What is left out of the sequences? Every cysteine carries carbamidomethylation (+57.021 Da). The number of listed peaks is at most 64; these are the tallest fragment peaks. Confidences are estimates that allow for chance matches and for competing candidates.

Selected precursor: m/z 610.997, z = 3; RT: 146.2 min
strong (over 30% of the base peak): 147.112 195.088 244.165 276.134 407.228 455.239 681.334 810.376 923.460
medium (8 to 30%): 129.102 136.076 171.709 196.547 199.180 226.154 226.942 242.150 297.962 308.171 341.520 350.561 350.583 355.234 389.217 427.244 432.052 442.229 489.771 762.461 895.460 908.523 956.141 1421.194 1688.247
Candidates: {"HGIFPEEIFQLLYPK": "99%"}
Elemental formula: C90H131N19O22
Monoisotopic mass: 1829.9716 Da
Share of listed intensity explained: 79%
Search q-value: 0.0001
Observed mass: 1829.969 Da
Order not shown by the fragments: H1-G2, P5-E6, F9-L12
Fragment assignments:
- 147.112: y1 +K
- 244.165: y2 +P
- 407.228: y3 +Y
- 908.523: y7
- 195.088: b2 +HG
- 308.171: b3 +I
- 455.239: b4 +F
- 681.334: b6 +PE
- 810.376: b7 +E
- 923.460: b8 +I
- 129.102: y1-H2O
- 226.154: y2-H2O
- 389.217: y3-H2O
- 427.244: a4
- 895.460: a8
- 242.150: internal-QL
- 276.134: internal-FQ
- 355.234: internal-QLL
- 136.076: imm(Y)

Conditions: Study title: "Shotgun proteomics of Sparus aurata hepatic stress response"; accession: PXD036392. Organism(s): Sparus aurata. The sample: material: liver; trial: overcrowding; time: 54 days. The peptides come from proteins digested with trypsin. Acquisition instrument: Q Exactive.